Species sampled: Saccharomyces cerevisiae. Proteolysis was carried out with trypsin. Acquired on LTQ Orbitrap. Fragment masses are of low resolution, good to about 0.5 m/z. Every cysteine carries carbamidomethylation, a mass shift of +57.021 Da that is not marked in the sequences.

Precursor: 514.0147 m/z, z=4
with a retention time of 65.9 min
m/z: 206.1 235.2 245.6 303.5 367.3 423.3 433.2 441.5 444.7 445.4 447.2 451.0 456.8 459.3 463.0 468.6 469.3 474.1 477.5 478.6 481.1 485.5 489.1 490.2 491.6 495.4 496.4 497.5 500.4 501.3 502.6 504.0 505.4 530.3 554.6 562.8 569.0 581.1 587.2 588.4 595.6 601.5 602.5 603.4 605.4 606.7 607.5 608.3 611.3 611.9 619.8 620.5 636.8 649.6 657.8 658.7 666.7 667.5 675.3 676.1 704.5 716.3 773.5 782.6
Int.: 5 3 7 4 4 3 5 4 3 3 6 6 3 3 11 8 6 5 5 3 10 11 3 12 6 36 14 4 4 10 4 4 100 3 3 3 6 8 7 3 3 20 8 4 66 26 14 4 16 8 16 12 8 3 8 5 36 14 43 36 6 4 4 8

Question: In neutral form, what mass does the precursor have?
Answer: 2052.030 Da, which is the difference m/z − 1.00728 multiplied by 4.

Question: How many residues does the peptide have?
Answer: Its length is 17 residues.

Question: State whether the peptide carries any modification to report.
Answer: Yes (a heavy SILAC label on K4 and a heavy SILAC label on K17).

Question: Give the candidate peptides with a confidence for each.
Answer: DLDK[+6.0201]YDHTINQVDSLHK[+6.0201]
Conf.: 99%

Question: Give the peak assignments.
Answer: 490.2 -> y4; 530.3 -> y9(2+); 605.4 -> y5; 611.3 -> b10(2+); 675.3 -> b11(2+); 704.5 -> y6

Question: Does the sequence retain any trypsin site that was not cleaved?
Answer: No site was missed.

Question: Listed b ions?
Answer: b10 and b11.